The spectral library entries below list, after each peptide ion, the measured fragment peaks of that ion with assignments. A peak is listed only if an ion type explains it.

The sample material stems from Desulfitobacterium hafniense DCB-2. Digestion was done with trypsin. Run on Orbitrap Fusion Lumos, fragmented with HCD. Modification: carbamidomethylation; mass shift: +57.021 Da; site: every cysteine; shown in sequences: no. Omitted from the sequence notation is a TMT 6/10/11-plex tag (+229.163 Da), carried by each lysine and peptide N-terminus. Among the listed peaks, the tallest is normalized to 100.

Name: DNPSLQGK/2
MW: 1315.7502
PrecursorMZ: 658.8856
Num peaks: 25
230.171 100 cleaved tag
345.198 97 b1
376.277 23 y1
431.247 49 a2
433.299 69 y2
442.215 12 b2-NH3
459.242 89 b2
544.331 12 y3-NH3
556.295 18 b3
561.358 45 y3
615.332 16 a4
625.315 8 b4-H2O
643.327 38 b4
649.879 14 precursor-H2O^2
650.371 35 precursor-NH3^2
674.442 34 y4
728.416 20 a5
756.411 37 b5
761.474 23 y5
856.475 10 a6
858.527 93 y6
884.470 40 b6
941.490 8 b7
955.545 11 y7-NH3
972.569 36 y7
P(correct): 0.99

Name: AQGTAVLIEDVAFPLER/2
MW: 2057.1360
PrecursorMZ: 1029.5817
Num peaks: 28
175.119 59 y1
183.150 16 internal PL-CO
211.145 14 internal PL
230.171 89 cleaved tag
273.213 34 a1
287.136 14 y2-NH3
301.208 58 b1
340.188 13 internal PLE
401.273 16 a2
429.268 40 b2
486.289 22 b3
497.273 38 y4-NH3
514.300 44 y4
559.343 18 a4
587.337 38 b4
630.380 13 a5
658.374 65 b5
661.369 13 y5
729.448 13 a6
757.443 78 b6
831.475 100 y7
870.527 65 b7
946.501 22 y8
983.612 17 b8
1188.629 13 y10
1227.681 32 b10
1228.684 41 b10+i
1301.712 18 y11
P(correct): 0.99

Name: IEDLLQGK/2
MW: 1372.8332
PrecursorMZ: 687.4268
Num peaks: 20
230.171 94 cleaved tag
315.261 21 a1
343.256 20 b1
358.162 6 internal EDL
376.277 16 y1
433.299 33 y2
472.299 18 b2
544.332 9 y3-NH3
561.358 31 y3
587.326 100 b3
674.443 22 y4
700.411 41 b4
785.500 7 a5
787.527 32 y5
813.495 30 b5
902.555 14 y6
913.559 6 a6
941.554 21 b6
998.576 6 b7
1031.597 25 y7
P(correct): 0.99

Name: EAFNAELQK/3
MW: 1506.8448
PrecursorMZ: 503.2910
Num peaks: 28
101.071 3 immonium Q
102.055 13 immonium E
120.081 27 immonium F
201.088 5 internal AE
230.171 28 cleaved tag
242.151 3 internal LQ
244.158 8 y2-NH3^2
262.120 3 internal FN
331.219 5 a1
359.214 21 b1
376.278 70 y1
402.257 9 a2
412.241 4 b2-H2O
430.252 68 b2
486.326 7 y2-H2O
487.310 32 y2-NH3
549.326 11 a3
577.321 59 b3
617.421 46 y3
663.370 14 a4
691.364 100 b4
728.454 6 y4-H2O
734.407 15 a5
746.464 9 y4
762.402 48 b5
863.450 12 a6
874.419 6 b6-NH3
891.445 40 b6
P(correct): 0.99

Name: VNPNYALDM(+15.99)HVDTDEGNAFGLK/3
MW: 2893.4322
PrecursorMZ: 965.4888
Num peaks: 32
110.072 92 immonium H
136.076 24 immonium Y
209.141 16 internal HV-CO
212.104 16 internal NP
230.171 95 cleaved tag
237.136 11 internal HV
301.245 30 a1
329.240 41 b1
376.278 64 y1
415.289 14 a2
443.284 88 b2
489.363 21 y2
546.385 68 y3
626.386 10 a4
654.381 68 b4
693.454 51 y4
764.491 27 y5
789.451 34 a5
817.445 57 b5
860.488 11 a6
878.535 11 y6
888.483 74 b6
935.557 28 y7
1001.568 27 b7
1064.600 22 y8
1099.570 10 b8-NH3
1116.595 100 b8
1179.628 14 y9
1199.633 42 b9-CH4SO
1263.635 15 b9
1280.675 15 y10
1395.703 25 y11
P(correct): 0.99

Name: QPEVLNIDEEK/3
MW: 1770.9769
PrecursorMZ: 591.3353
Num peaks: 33
199.109 5 internal PE-CO
200.141 19 internal LN-CO
201.125 4 internal EV-CO
211.109 4 internal EV-H2O
217.084 6 internal DE-CO
227.104 9 internal PE
228.136 20 internal LN
229.120 6 internal EV
230.172 43 cleaved tag
245.079 6 internal DE
326.174 6 internal PEV
330.237 16 a1
342.203 3 internal EVL
343.164 3 internal NID
358.232 100 b1
376.279 60 y1
455.286 3 b2
487.313 8 y2-H2O
505.323 43 y2
556.335 11 a3
584.330 86 b3
616.356 12 y3-H2O
634.367 33 y3
655.404 14 a4
683.399 71 b4
731.384 5 y4-H2O
749.395 47 y4
768.489 3 a5
796.484 22 b5
862.480 7 y5
882.533 3 a6
910.527 23 b6
976.524 4 y6
P(correct): 0.99